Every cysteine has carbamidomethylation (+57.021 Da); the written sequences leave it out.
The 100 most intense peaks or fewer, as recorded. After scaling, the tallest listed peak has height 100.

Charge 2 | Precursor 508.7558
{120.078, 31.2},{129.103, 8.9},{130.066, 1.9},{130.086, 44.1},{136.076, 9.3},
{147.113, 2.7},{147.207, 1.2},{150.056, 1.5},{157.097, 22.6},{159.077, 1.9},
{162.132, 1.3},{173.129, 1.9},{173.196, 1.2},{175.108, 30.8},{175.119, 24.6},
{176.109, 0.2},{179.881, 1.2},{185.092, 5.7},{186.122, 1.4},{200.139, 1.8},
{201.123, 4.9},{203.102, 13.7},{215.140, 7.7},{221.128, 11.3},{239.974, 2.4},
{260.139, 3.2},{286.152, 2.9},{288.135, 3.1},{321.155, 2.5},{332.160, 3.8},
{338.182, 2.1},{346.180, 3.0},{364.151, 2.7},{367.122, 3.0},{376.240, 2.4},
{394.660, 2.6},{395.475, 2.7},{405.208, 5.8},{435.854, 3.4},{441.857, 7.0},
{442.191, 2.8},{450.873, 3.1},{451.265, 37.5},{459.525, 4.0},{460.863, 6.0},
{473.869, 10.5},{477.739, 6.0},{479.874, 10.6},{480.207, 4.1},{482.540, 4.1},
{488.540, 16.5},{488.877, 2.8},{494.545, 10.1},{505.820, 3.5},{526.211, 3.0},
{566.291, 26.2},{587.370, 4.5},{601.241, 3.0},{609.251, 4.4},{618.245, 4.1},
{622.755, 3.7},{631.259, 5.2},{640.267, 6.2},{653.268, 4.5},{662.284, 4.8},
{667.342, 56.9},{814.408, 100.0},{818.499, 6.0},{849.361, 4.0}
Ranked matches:
#1 TTFTDLYR, probability 0.99
Formula: C46H69N11O15 | Theoretical neutral mass: 1015.4975 Da | Mass error: -0.4 ppm | Share of listed intensity explained: 49% | Cleavages seen: 6 of 7 | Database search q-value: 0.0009 | Species: Plasmodium falciparum | Observed mass: 1015.497 Da
Annotation:
| m/z | ion |
|---|---|
| 175.12 | y1 |
| 338.18 | y2 |
| 451.27 | y3 |
| 566.29 | y4 |
| 667.34 | y5 |
| 814.41 | y6 |
| 203.10 | b2 |
| 321.16 | y2-NH3 |
| 185.09 | b2-H2O |
| 332.16 | b3-H2O |
| 175.11 | a2 |
| 364.15 | int(FTD) |
| 136.08 | immonium Y |

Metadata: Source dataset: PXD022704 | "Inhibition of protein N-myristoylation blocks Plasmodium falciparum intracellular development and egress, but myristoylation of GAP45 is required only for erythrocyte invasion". Species sampled: Plasmodium falciparum 3D7. Experimental condition: strain: 3D7; material: schizont-stage parasites (saponin-lysed infected erythrocytes); treatment: vehicle (DMSO); time: 11 hours labelling, 34 to 45 hours post-invasion; medium: RPMI 1640 with Albumax II; extract: YnMyr-labelled proteins, neutravidin enriched. Protease used: trypsin. MS instrument: Q Exactive.